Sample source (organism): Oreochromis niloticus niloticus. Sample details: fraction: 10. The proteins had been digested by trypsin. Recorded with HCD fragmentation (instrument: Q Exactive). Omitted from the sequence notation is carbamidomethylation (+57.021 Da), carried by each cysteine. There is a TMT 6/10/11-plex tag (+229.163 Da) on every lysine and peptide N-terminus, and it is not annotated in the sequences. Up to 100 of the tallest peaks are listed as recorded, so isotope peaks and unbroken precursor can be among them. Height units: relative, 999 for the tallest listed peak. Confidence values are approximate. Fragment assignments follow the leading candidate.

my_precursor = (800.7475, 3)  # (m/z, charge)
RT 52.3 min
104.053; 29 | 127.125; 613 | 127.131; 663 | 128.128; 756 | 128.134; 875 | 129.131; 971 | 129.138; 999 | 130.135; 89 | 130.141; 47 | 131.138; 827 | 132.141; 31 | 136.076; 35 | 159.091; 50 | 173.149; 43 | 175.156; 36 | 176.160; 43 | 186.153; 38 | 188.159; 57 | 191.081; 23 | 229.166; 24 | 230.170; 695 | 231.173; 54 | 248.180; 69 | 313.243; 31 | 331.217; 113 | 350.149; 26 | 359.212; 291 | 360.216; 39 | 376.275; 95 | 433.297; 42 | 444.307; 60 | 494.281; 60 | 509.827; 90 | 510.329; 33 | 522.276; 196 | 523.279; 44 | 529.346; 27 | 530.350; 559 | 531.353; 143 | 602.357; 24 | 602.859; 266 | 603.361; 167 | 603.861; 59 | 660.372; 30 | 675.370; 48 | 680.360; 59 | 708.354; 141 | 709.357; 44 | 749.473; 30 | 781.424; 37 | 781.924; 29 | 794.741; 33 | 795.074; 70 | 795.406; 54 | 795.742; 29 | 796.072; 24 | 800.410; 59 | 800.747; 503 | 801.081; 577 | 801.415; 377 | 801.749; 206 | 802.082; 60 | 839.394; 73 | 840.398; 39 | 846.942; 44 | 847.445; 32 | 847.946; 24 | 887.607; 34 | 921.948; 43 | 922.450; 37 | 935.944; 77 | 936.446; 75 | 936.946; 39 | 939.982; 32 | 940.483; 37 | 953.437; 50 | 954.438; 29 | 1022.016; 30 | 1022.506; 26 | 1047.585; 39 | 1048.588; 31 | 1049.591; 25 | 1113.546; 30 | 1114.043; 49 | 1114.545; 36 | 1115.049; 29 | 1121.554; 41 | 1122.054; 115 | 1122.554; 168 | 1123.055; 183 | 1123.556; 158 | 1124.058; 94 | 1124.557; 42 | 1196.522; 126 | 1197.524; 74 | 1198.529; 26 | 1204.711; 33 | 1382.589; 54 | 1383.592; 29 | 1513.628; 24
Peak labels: 376.275 -> y1, 433.297 -> y2, 530.350 -> y3, 887.607 -> y4, 444.307 -> y4 2+, 509.827 -> y5 2+, 1204.711 -> y7, 602.859 -> y7 2+, 660.372 -> y8 2+, 781.424 -> y10 2+, 846.942 -> y11 2+, 939.982 -> y12 2+, 359.212 -> b1, 522.276 -> b2, 708.354 -> b3, 839.394 -> b4, 953.437 -> b5, 1196.522 -> b7, 1382.589 -> b9, 1513.628 -> b10, 935.944 -> b11 2+, 331.217 -> a1, 494.281 -> a2, 680.360 -> a3, 794.741 -> precursor-H2O 3+, 795.074 -> precursor-NH3 3+, 800.747 -> precursor 3+, 350.149 -> int(YW), 675.370 -> int(GEMK), 104.053 -> M immonium, 136.076 -> Y immonium, 159.091 -> W immonium, 230.170 -> tag ion, 127.125 -> reporter ion, 127.131 -> reporter ion, 128.128 -> reporter ion, 128.134 -> reporter ion, 129.131 -> reporter ion, 129.138 -> reporter ion, 130.135 -> reporter ion, 130.141 -> reporter ion, 131.138 -> reporter ion, 132.141 -> reporter ion isotope, 231.173 -> tag ion isotope, 360.216 -> b1 isotope, 510.329 -> y5 2+ isotope, 523.279 -> b2 isotope, 531.353 -> y3 isotope, 603.361 -> y7 2+ isotope, 603.861 -> y7 2+ 2nd isotope, 709.357 -> b3 isotope, 781.924 -> y10 2+ isotope, 795.406 -> precursor-NH3 3+ isotope, 795.742 -> precursor-NH3 3+ 2nd isotope, 796.072 -> precursor-NH3 3+ 3rd isotope, 801.081 -> precursor 3+ isotope, 801.415 -> precursor 3+ 2nd isotope, 801.749 -> precursor 3+ 3rd isotope, 840.398 -> b4 isotope, 847.445 -> y11 2+ isotope, 847.946 -> y11 2+ 2nd isotope, 936.446 -> b11 2+ isotope, 936.946 -> b11 2+ 2nd isotope, 940.483 -> y12 2+ isotope, 954.438 -> b5 isotope, 1197.524 -> b7 isotope, 1198.529 -> b7 2nd isotope, 1383.592 -> b9 isotope
Leading candidate: EYWMNQDGEMKPGK
Confidence: very high
Other candidates: none close
Elemental formula: C98[13C]12H169N22[15N]3O30S2 | Precursor error: -0.6 ppm | Bond coverage: 12 of 13 | Protein match: Activated RNA polymerase II transcriptional coactivator p15 (sub1b, I3K8U8) | Organism: Oreochromis niloticus | Measured neutral mass: 2399.221 Da | Order taken from the database: G8-E9